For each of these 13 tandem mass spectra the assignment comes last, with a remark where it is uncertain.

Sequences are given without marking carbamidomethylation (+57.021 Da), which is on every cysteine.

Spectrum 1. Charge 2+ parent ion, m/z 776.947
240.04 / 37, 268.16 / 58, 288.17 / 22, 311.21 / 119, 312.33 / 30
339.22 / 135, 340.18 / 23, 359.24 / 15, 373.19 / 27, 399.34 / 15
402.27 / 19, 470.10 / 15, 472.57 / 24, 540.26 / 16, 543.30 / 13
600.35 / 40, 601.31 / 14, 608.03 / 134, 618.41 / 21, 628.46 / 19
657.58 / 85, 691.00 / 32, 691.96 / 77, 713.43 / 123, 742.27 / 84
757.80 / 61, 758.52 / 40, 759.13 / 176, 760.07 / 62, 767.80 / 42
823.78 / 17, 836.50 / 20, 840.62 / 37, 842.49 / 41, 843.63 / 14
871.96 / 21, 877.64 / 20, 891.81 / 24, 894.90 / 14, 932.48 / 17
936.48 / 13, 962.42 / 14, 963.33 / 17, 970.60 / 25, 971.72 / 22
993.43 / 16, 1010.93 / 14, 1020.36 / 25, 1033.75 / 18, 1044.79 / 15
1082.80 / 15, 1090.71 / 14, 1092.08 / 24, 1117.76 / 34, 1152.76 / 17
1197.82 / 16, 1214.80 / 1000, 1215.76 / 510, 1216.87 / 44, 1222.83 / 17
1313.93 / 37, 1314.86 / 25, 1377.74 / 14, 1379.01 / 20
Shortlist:
* APAVPFQEIQAILR	99%
Modified residues: none; Protein match: Putative aarF domain-containing protein kinase (D5086_0000221980, A0A4U5P7H8); Location: 173-186; Observed mass: 1551.879 Da
Peaks accounted for:
| m/z | ion |
|---|---|
| 288.17 | y2+ |
| 472.57 | y4+ |
| 600.35 | y5+ |
| 713.43 | y6+ |
| 842.49 | y7+ |
| 970.60 | y8+ |
| 1117.76 | y9+ |
| 1214.80 | y10+ |
| 608.03 | y10++ |
| 1313.93 | y11+ |
| 657.58 | y11++ |
| 240.04 | b3+ |
| 339.22 | b4+ |
| 840.62 | b8+ |
| 1379.01 | b13+ |
| 311.21 | a4+ |
| 601.31 | y5+ isotope |
| 843.63 | y7+ isotope |
| 1215.76 | y10+ isotope |
| 1314.86 | y11+ isotope |

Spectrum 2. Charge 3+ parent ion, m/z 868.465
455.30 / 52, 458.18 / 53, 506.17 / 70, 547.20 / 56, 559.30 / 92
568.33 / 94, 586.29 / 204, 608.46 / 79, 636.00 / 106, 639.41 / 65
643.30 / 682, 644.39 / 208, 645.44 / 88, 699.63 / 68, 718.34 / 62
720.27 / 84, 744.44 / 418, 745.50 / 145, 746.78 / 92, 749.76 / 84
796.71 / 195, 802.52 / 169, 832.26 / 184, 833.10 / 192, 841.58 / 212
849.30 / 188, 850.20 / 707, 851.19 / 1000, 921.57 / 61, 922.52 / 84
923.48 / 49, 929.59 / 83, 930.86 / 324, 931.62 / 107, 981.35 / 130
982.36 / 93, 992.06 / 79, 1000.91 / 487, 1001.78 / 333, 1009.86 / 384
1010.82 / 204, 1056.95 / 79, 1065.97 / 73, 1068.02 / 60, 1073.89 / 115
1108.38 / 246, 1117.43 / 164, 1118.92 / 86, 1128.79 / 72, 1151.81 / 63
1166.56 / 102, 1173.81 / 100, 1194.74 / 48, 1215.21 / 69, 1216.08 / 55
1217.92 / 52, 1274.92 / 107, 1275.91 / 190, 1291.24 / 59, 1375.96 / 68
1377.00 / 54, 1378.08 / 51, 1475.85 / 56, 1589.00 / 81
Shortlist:
* DAALSQPIPIGALATALANATPDQQR	90%
Modified residues: none; Observed mass: 2602.373 Da
Peaks accounted for:
| m/z | ion |
|---|---|
| 643.30 | y5+ |
| 744.44 | y6+ |
| 929.59 | y8+ |
| 1009.86 | y20++ |
| 1073.89 | y21++ |
| 1117.43 | y22++ |
| 1173.81 | y23++ |
| 458.18 | b5+ |
| 586.29 | b6+ |
| 796.71 | b8+ |
| 802.52 | b17++ |
| 930.86 | b20++ |
| 981.35 | b21++ |
| 1215.21 | b25++ |
| 1166.56 | y11-H2O+ |
| 1108.38 | y22-H2O++ |
| 568.33 | b6-H2O+ |
| 921.57 | b20-H2O++ |
| 1000.91 | y20-H2O++ or y9+ |
| 644.39 | y5+ isotope |
| 745.50 | y6+ isotope |

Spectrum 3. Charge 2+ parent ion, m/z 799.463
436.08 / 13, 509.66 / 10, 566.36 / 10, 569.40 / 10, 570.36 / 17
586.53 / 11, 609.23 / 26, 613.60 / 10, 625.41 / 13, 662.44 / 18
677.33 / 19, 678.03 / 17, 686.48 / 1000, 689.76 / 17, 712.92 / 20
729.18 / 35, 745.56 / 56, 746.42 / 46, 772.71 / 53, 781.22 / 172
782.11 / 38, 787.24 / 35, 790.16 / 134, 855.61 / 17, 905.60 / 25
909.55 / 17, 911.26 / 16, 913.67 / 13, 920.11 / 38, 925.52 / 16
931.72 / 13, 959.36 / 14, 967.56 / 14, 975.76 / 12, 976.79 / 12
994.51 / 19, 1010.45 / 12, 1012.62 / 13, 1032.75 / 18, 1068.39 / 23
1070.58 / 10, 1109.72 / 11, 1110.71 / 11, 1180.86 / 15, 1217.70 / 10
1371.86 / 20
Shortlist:
* LLPGGGATELTVSAALK	90%
Modified residues: none; Observed mass: 1596.911 Da
Peaks accounted for:
| m/z | ion |
|---|---|
| 1371.86 | y15+ |
| 686.48 | y15++ |
| 790.16 | precursor-H2O++ |

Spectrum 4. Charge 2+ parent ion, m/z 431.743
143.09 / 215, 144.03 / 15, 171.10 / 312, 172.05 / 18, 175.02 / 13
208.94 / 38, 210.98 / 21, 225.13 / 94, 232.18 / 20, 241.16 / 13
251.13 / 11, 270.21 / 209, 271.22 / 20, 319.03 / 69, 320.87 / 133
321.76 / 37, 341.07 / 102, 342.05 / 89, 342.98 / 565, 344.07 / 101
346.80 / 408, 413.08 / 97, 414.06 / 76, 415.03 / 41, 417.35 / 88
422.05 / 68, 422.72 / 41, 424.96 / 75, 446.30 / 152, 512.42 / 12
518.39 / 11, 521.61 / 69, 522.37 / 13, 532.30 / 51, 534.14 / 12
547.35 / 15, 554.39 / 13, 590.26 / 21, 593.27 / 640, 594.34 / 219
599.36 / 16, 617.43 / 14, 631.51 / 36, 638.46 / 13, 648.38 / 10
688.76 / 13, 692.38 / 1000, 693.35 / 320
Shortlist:
* AVVFDVGR	99%
Modified residues: none; Observed mass: 861.471 Da
Peaks accounted for:
| m/z | ion |
|---|---|
| 446.30 | y4+ |
| 593.27 | y5+ |
| 692.38 | y6+ |
| 346.80 | y6++ |
| 171.10 | b2+ |
| 270.21 | b3+ |
| 417.35 | b4+ |
| 532.30 | b5+ |
| 631.51 | b6+ |
| 143.09 | a2+ |
| 422.72 | precursor-H2O++ |
| 594.34 | y5+ isotope |
| 693.35 | y6+ isotope |

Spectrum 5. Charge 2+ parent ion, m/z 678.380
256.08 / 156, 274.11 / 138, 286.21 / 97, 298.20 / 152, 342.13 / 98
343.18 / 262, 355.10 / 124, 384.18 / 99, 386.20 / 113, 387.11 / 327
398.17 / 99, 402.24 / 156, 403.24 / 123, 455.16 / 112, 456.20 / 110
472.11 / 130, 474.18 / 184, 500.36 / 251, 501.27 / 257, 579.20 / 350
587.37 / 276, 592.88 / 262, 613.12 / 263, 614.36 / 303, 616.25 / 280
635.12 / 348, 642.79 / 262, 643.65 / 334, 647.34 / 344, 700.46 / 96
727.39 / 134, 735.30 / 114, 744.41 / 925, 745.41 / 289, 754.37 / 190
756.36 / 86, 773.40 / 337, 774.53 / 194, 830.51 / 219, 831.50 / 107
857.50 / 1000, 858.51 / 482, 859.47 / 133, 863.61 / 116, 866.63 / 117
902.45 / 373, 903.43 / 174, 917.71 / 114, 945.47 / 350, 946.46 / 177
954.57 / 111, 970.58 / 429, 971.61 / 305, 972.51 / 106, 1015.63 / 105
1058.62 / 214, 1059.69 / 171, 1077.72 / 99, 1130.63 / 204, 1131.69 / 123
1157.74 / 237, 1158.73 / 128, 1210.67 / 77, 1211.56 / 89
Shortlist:
* VVVLDDDVVVQR	90%
Modified residues: none; Observed mass: 1354.745 Da
Peaks accounted for:
| m/z | ion |
|---|---|
| 402.24 | y3+ |
| 501.27 | y4+ |
| 830.51 | y7+ |
| 945.47 | y8+ |
| 1058.62 | y9+ |
| 1157.74 | y10+ |
| 579.20 | y10++ |
| 298.20 | b3+ |
| 756.36 | b7+ |
| 954.57 | b9+ |
| 286.21 | y2-NH3+ |
| 384.18 | y3-H2O+ |
| 831.50 | y7+ isotope |
| 946.46 | y8+ isotope |
| 1059.69 | y9+ isotope |
| 1158.73 | y10+ isotope |

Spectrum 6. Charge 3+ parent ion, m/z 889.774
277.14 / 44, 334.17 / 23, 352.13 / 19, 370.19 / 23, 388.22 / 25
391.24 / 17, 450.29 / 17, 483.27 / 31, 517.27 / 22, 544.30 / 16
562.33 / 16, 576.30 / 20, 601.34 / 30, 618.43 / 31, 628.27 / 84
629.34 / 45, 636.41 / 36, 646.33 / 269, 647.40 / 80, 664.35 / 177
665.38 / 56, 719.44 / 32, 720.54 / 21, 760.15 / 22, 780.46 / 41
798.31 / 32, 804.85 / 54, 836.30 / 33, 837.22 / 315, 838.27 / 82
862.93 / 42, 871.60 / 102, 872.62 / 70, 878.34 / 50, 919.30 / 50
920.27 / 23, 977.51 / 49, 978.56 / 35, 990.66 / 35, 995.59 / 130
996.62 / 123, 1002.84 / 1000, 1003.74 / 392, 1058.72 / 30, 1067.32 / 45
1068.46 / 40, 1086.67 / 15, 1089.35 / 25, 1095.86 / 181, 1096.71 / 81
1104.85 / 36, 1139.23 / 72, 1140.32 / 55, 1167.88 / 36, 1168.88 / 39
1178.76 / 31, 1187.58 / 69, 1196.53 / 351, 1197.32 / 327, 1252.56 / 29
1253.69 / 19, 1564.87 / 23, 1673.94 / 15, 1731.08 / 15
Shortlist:
* YLGGSGEPAYPGGPLFNPLGFGKDEK	99%
Modified residues: none; Observed mass: 2666.300 Da
Peaks accounted for:
| m/z | ion |
|---|---|
| 576.30 | y5+ |
| 780.46 | y7+ |
| 990.66 | y9+ |
| 837.22 | y16++ |
| 1002.84 | y19++ |
| 1067.32 | y20++ |
| 1095.86 | y21++ |
| 1167.88 | y23++ |
| 277.14 | b2+ |
| 334.17 | b3+ |
| 664.35 | b7+ |
| 995.59 | b10+ |
| 517.27 | b6-H2O+ |
| 646.33 | b7-H2O+ |
| 977.51 | b10-H2O+ |
| 1196.53 | b24++ or y24++ |
| 647.40 | b7-H2O+ isotope |
| 665.38 | b7+ isotope |
| 978.56 | b10-H2O+ isotope |

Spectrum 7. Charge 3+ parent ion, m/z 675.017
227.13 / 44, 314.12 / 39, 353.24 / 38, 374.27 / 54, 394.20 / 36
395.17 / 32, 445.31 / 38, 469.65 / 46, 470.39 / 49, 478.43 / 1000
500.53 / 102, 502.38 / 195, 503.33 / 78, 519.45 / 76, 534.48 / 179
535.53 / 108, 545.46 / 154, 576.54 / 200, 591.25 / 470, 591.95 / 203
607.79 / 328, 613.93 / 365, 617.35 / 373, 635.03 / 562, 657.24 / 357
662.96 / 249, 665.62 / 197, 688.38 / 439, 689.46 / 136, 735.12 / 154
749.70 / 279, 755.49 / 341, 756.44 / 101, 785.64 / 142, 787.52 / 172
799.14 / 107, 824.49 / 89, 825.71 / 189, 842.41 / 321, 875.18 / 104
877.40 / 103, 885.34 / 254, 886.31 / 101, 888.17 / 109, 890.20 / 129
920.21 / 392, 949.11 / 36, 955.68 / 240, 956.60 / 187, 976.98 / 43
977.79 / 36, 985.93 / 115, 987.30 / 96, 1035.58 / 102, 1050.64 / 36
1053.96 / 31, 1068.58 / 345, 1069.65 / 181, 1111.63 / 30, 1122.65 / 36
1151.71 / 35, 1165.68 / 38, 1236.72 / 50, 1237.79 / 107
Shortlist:
* ALPATTEASPEPAVADGAVQK	99%
Modified residues: none; Observed mass: 2022.029 Da
Peaks accounted for:
| m/z | ion |
|---|---|
| 374.27 | y3+ |
| 445.31 | y4+ |
| 502.38 | y5+ |
| 617.35 | y6+ |
| 688.38 | y7+ |
| 787.52 | y8+ |
| 394.20 | y8++ |
| 955.68 | y10+ |
| 478.43 | y10++ |
| 591.25 | y12++ |
| 635.03 | y13++ |
| 735.12 | y15++ |
| 785.64 | y16++ |
| 920.21 | y19++ |
| 353.24 | b4+ |
| 755.49 | b8+ |
| 842.41 | b9+ |
| 470.39 | b10++ |
| 1068.58 | b11+ |
| 1165.68 | b12+ |
| 1236.72 | b13+ |
| 825.71 | b18++ |
| 875.18 | b19++ |
| 824.49 | b9-H2O+ |
| 1050.64 | b11-H2O+ |
| 503.33 | y5+ isotope |
| 689.46 | y7+ isotope |
| 756.44 | b8+ isotope |
| 956.60 | y10+ isotope |
| 1069.65 | b11+ isotope |

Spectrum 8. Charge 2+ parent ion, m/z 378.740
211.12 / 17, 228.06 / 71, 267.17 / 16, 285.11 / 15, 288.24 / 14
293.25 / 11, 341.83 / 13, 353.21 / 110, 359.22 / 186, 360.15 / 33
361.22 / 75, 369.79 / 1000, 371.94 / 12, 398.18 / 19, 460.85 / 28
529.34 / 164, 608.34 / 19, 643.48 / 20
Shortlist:
* LNGIALR	85%
Modified residues: none; Observed mass: 755.465 Da
Peaks accounted for:
| m/z | ion |
|---|---|
| 359.22 | y3+ |
| 529.34 | y5+ |
| 643.48 | y6+ |
| 228.06 | b2+ |
| 398.18 | b4+ |
| 211.12 | b2-NH3+ |
| 267.17 | b3-H2O+ |
| 369.79 | precursor-H2O++ |
| 360.15 | y3+ isotope |

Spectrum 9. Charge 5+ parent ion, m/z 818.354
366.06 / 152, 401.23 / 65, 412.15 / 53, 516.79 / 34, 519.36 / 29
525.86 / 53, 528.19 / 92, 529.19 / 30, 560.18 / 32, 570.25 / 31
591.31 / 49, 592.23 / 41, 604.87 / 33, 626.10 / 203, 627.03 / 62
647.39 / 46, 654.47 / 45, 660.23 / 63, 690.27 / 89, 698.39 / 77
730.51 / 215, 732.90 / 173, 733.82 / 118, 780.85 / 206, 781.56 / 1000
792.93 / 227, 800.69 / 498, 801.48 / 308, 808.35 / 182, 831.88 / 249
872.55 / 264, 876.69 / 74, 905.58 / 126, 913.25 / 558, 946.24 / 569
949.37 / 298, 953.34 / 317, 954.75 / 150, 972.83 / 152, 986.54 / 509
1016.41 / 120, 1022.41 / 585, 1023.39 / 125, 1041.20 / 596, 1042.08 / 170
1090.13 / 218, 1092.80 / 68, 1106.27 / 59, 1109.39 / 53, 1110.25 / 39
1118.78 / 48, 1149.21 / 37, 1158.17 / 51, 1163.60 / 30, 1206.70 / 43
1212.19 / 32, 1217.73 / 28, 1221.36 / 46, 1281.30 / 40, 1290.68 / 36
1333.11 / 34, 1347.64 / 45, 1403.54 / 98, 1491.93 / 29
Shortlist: no confident match
Observed mass: 4086.734 Da

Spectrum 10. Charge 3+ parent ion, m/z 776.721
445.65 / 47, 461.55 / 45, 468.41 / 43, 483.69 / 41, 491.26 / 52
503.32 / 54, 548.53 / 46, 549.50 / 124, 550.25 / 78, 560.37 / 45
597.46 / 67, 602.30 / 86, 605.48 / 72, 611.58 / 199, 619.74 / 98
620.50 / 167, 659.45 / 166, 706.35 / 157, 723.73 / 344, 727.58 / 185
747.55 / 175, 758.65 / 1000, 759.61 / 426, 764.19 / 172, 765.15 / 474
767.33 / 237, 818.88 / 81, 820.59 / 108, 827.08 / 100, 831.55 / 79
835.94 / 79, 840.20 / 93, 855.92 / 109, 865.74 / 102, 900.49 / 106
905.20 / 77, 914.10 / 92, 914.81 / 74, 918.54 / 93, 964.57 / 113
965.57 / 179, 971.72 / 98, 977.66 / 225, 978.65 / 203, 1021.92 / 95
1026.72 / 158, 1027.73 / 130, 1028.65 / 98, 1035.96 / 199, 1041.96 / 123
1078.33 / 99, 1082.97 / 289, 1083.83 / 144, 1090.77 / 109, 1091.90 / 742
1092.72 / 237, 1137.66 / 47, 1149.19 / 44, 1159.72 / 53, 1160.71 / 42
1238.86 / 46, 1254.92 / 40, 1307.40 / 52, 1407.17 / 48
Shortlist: no confident match
Observed mass: 2327.141 Da

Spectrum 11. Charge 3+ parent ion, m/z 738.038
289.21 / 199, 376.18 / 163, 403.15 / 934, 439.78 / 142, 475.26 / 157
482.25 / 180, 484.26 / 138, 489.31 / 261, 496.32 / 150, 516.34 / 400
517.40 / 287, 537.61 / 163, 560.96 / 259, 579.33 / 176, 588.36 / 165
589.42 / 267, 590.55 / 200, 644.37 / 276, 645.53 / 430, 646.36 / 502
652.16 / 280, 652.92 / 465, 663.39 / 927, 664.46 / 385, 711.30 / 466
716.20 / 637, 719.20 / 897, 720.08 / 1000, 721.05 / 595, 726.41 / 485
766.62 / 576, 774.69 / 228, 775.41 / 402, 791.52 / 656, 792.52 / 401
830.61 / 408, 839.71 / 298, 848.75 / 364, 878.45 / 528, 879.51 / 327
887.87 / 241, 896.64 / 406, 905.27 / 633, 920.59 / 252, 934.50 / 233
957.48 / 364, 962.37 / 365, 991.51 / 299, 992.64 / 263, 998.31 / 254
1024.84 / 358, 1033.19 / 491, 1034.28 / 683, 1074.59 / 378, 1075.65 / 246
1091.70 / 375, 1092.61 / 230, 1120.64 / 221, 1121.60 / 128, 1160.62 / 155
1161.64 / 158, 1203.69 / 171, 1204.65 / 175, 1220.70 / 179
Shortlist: unidentified
Observed mass: 2211.092 Da

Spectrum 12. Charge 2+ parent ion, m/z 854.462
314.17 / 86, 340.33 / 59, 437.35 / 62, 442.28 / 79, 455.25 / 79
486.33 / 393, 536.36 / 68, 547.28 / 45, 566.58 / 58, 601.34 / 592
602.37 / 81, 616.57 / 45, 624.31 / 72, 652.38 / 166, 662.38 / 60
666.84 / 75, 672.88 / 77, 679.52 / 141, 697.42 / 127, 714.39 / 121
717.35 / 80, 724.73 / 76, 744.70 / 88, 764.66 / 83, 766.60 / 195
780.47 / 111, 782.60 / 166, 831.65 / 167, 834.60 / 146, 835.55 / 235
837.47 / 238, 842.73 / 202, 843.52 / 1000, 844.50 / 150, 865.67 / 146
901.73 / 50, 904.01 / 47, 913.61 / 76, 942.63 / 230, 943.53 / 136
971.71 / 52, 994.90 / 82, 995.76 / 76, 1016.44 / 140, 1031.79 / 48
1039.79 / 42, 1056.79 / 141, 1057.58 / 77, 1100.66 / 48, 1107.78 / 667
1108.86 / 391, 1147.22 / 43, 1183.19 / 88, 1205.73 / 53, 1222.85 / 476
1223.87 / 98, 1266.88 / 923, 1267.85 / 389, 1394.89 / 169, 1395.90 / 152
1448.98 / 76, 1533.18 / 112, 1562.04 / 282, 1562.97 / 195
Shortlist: none found
Observed mass: 1706.909 Da

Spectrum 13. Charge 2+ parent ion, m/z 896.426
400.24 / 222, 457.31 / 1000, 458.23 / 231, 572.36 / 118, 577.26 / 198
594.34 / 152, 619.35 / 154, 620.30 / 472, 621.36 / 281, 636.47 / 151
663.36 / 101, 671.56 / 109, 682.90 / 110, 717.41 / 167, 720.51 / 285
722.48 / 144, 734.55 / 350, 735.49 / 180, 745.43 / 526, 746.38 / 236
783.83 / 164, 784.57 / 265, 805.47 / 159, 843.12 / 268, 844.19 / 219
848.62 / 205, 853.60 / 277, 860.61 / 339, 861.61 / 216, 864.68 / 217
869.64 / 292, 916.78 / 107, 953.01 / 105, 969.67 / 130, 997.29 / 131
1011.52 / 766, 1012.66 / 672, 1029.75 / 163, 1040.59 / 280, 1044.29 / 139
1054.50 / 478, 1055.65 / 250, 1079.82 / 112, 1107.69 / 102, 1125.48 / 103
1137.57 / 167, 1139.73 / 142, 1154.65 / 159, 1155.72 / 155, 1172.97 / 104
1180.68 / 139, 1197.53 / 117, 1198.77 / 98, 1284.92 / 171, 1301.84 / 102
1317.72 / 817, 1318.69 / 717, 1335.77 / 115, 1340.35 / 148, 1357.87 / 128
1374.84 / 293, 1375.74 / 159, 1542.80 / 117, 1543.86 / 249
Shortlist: no reliable match
Observed mass: 1790.837 Da

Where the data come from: Sampled organism(s): Populus tremula x Populus alba. The study asks whether poplar LYM2 paralogs and PcLYM2-2 splice variants are made as proteins and bind chitin. Leaf protein extracts of soil-grown grey poplar were enriched on chitin magnetic beads, and the pull-downs were separated by SDS-PAGE, digested in-gel and analysed by LC-MS/MS; there is no control group. Enzyme used for proteolysis: trypsin. Acquired on LTQ Orbitrap Velos. Expect fragment mass errors of up to 0.5 m/z.